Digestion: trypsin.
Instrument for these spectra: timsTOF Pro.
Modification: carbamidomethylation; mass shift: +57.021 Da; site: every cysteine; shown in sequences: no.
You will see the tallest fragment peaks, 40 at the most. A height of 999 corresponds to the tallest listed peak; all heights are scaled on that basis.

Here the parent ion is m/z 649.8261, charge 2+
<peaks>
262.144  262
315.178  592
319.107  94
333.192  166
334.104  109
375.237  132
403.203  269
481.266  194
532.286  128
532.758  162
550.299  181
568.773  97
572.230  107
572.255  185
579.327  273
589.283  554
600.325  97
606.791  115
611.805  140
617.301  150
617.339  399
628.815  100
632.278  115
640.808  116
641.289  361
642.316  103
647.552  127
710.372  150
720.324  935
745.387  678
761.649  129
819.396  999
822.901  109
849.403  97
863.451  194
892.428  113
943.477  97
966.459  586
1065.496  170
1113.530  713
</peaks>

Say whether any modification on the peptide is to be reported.
No modifications to list.

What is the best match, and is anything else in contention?
GKFFVMWGGNR 99%

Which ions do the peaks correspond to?
315.178 = b3-18; 333.192 = b3; 403.203 = y4; 572.255 = y5-17; 579.327 = b5; 589.283 = y5; 710.372 = b6; 720.324 = y6; 819.396 = y7; 966.459 = y8; 1113.530 = y9